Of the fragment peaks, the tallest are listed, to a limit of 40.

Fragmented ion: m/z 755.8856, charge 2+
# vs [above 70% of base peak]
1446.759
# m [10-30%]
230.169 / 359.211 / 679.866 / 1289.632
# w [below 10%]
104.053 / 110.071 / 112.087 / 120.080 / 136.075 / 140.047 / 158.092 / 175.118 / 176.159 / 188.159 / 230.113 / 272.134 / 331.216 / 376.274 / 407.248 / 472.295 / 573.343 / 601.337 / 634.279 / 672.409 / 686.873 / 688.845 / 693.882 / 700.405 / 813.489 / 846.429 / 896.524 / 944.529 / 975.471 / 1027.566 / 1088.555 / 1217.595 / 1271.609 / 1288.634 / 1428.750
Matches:
  [TMT6plex]-ELEVLMM[Oxidation]MNR, probability 55%
  [TMT6plex]-ELEVLMMM[Oxidation]NR, probability 35%
Too few site-determining ions to place the modification firmly.
Neutral mass: 1509.757 Da
Labelled peaks (top candidate):
M immonium	104.053
R-NH3 immonium	112.087
y1-NH3	158.092
y1	175.118
whole tag	230.169
y2-NH3	272.134
a1	331.216
b1	359.211
b2	472.295
a3	573.343
b3	601.337
y5-CH4SO	634.279
a4	672.409
b4	700.405
b5	813.489
y7-CH4SO	846.429
b6	944.529
y8-CH4SO	975.471
b7-CH4SO	1027.566
y9-CH4SO	1088.555

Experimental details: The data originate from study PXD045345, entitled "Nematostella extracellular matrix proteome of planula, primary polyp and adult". Derived from Nematostella vectensis. The sample: material: decellularized mesoglea (extracellular matrix). Proteolysis: trypsin. Spectrometer: Q Exactive.